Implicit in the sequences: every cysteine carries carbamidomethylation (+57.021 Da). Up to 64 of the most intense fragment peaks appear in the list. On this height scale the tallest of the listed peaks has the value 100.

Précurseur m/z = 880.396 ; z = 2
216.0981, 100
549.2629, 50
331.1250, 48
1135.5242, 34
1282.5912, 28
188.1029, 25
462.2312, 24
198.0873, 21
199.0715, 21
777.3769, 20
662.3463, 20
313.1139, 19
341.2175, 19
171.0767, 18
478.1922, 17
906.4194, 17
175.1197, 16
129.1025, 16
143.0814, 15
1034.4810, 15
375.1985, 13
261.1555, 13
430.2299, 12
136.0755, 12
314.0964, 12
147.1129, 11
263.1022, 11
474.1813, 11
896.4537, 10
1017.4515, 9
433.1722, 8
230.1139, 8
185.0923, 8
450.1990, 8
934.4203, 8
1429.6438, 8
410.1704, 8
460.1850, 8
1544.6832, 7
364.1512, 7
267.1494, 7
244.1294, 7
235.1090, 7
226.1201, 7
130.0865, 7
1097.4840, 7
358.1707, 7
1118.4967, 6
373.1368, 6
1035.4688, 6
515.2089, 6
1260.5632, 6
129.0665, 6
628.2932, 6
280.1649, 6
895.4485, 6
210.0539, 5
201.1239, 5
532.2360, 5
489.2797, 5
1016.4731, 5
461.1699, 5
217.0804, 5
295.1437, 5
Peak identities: 147.11 y1 +K; 261.16 y2 +N; 375.20 y3 +N; 462.23 y4 +S; 549.26 y5 +S; 662.35 y6 +I; 777.38 y7 +D; 906.42 y8 +E; 1034.48 y9 +Q; 1135.52 y10 +T; 1282.59 y11 +F; 1544.68 y13 +DF; 216.10 b2 +NT; 331.13 b3 +D; 478.19 b4 +F; 129.10 y1-18; 130.09 y1-17; 244.13 y2-17; 358.17 y3-17; 532.24 y5-17; 1016.47 y9-18; 1017.45 y9-17; 1118.50 y10-17; 198.09 b2-18; 199.07 b2-17; 313.11 b3-18; 314.10 b3-17; 460.19 b4-18; 461.17 b4-17; 188.10 a2; 450.20 a4; 201.12 internal IS; 217.08 internal TD; 230.11 internal TQ; 235.11 internal DF-28; 263.10 internal DF; 267.15 internal FF-28; 295.14 internal FF; 364.15 internal TDF; 373.14 internal QED; 410.17 internal DFF; 474.18 internal TQED
Likeliest peptide: NTDFFTQEDISSNNK
Reliability: secure, 99%
Next best: none
Mods: none; Elemental formula: C74H110N20O30; Monoisotopic mass: 1758.7697 Da; Matched intensity: 77%; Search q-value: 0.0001; Organism: Caenorhabditis elegans; Order taken from the database: N1-T2

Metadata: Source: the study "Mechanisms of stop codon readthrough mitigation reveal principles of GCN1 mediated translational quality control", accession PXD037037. The study covers Caenorhabditis elegans and Homo sapiens. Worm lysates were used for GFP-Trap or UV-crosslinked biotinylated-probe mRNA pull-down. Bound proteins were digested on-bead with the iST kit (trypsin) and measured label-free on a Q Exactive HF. Cleavage enzyme: trypsin. Which instrument and fragmentation? Q Exactive HF and HCD.